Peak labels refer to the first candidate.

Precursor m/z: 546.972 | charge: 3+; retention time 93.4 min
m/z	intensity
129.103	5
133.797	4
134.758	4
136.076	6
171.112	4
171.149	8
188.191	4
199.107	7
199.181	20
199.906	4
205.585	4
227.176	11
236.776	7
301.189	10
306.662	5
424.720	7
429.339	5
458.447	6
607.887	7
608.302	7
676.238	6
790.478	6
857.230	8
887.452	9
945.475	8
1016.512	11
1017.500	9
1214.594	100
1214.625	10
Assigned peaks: 945.475 (y8) | 1016.512 (y9 +A) | 1214.594 (y11 +PT) | 227.176 (b2 +LI) | 129.103 (y1-H2O) | 199.181 (a2) | 171.112 (internal-PT-CO) | 199.107 (internal-PT) | 136.076 (imm Y)
Top hit: LIVVPTAGMGFYSRK
Conf.: very likely
Explained intensity: 57%
Bond coverage: 4 of 14
Measured neutral mass: 1637.894 Da
Order not shown by the fragments: P5-T6, G8-K15

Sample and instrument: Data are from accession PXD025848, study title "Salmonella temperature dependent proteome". organism=Salmonella enterica subsp. enterica serovar Typhimurium str. 14028S. The sample: strain: 14028s (NCTC 12023); genotype: wild type; material: whole cell lysate; treatment: growth temperature 20 °C; medium: LB medium. The peptides result from digestion with trypsin. Spectra were acquired on Q Exactive.